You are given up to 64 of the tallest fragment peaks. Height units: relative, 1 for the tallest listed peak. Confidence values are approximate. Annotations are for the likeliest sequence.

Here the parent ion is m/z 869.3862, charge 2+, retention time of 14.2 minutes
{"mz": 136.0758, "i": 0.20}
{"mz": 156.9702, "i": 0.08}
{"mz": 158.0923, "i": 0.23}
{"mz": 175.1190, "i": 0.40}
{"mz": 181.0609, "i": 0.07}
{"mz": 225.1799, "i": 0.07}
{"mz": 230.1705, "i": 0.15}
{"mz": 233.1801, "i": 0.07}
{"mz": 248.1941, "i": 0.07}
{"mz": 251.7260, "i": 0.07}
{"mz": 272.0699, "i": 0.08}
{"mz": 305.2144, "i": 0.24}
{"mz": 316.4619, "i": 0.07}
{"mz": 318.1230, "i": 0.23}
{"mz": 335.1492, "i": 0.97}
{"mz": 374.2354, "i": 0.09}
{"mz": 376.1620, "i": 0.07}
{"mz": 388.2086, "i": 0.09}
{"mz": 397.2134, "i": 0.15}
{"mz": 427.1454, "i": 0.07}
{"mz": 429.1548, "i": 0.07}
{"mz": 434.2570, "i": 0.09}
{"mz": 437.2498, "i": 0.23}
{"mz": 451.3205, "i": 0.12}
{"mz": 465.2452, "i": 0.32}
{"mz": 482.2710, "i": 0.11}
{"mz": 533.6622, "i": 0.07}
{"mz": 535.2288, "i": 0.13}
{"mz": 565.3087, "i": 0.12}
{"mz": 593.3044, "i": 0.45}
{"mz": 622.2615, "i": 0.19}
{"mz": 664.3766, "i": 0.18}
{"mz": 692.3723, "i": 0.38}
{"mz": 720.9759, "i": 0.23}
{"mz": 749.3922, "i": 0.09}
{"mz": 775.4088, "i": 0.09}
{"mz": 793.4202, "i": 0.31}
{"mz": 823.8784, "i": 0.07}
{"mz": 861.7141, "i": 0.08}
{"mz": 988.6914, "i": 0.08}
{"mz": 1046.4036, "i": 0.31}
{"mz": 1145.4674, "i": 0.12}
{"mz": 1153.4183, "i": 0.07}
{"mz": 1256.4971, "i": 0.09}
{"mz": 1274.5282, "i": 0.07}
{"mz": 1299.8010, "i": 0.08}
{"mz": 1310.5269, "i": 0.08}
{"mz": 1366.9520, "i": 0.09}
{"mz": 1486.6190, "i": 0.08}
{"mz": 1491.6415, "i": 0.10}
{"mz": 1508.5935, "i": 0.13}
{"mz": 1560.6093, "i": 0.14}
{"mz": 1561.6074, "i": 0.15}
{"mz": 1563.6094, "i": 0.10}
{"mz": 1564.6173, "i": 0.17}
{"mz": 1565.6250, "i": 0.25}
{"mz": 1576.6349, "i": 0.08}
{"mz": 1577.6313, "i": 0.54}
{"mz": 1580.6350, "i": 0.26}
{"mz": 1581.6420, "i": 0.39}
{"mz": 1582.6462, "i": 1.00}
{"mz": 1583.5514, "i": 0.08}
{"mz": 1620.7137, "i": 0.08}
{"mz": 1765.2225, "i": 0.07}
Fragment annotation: 175.1190 (y1 +R), 335.1492 (y2 +C(cam)), 535.2288 (y4 +AE), 622.2615 (y5 +S), 1046.4036 (y8 +TYC(cam)), 1145.4674 (y9 +V), 465.2452 (b1 +(tmtpro)-C(cam)), 593.3044 (b2 +Q), 692.3723 (b3 +V), 793.4202 (b4 +T), 158.0923 (y1-NH3), 318.1230 (y2-NH3), 1256.4971 (y10-NH3), 775.4088 (b4-H2O), 437.2498 (a1), 565.3087 (a2), 664.3766 (a3), 136.0758 (immonium Y), 305.2144 (whole tag)
ID: (tmtpro)-C(cam)QVTYC(cam)SAEC(cam)R [0.99]
Mods: a TMTpro tag on the N-terminus, carbamidomethylation on C1, carbamidomethylation on C6 and carbamidomethylation on C10 | Chemical formula: C63[13C]7H113N19[15N]2O24S3 | Calculated monoisotopic mass: 1736.7605 Da | Precursor error: -1.5 ppm | Matched intensity: 45% | From protein: Protein-lysine N-trimethyltransferase SMYD5 (Smyd5, D3ZII8) | Location: 114-124 | Residues the ladder does not order: Y5-C6, A8-E9

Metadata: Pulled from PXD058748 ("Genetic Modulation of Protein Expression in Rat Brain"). The biological material was derived from Rattus norvegicus. Sample details: material: whole brain. The proteins underwent trypsin digestion. Fragmentation was carried out by HCD, with Orbitrap Fusion as the instrument.